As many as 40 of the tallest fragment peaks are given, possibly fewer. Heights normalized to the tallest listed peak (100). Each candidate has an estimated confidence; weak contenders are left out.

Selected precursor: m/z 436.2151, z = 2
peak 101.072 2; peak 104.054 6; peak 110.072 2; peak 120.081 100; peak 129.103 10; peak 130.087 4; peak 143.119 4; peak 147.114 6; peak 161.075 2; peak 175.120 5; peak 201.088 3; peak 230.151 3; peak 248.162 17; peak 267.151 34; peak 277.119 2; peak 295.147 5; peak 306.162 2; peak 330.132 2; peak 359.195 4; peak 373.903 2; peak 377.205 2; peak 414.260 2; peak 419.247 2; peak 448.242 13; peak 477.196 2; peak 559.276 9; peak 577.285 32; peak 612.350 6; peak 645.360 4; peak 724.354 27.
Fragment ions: 147.114 is y1+ +K, 248.162 is y2+ +T, 377.205 is y3+ +E, 448.242 is y4+ +A, 577.285 is y5+ +E, 724.354 is y6+ +F, 295.147 is b2+ +FF, 129.103 is y1-H2O+, 130.087 is y1-NH3+, 230.151 is y2-H2O+, 359.195 is y3-H2O+, 559.276 is y5-H2O+, 267.151 is a2+, 201.088 is int EA, 277.119 is int FE, 330.132 is int EAE, 120.081 is immonium F
Sequence: FFEAETK
Est. probability: 99%
Competing matches: none in contention
Monoisotopic mass: 870.4123 Da
Mass error: +3.8 ppm
Share of listed intensity explained: 87%
Backbone bonds with an ion: 6 of 6
Neutral mass: 870.416 Da
Stretches of unproven order: none

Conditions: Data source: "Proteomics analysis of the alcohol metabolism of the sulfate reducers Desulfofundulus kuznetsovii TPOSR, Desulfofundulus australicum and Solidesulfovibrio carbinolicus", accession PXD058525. Digestion of the proteins employed trypsin. Spectra from Orbitrap Exploris 480, fragmentation method HCD.